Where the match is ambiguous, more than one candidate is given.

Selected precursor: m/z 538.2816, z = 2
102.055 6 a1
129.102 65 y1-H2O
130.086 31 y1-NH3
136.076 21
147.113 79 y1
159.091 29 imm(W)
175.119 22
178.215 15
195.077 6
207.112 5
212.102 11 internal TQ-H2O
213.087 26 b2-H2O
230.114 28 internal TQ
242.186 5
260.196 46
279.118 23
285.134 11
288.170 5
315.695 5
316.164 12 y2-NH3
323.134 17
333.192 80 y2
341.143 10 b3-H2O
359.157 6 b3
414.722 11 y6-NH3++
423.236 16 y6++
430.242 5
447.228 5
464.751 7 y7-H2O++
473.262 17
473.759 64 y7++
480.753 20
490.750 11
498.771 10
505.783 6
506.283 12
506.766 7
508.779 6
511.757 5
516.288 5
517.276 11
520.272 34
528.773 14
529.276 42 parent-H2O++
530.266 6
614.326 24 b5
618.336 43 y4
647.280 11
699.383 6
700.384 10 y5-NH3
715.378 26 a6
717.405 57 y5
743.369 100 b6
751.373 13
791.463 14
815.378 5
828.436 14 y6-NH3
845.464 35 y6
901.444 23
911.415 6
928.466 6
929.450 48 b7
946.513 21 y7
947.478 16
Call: [Acetyl]-STQVREWK (confidence 0.90)
PTMs: acetylation on the N-terminus | Precursor error: +2.6 ppm | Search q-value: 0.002

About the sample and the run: Synthetic tryptic peptides representing human proteins were made in pools of about 1,000 peptides and measured by LC-MS/MS. Runs differ by peptide pool and by fragmentation method (HCD, CID, ETD, EThCD), to build a spectral library for deep-learning spectrum prediction. Recorded for this sample: run type: standard; material: synthetic tryptic peptide pool. Acquisition: HCD on Orbitrap Fusion ETD. Material: synthetic peptides.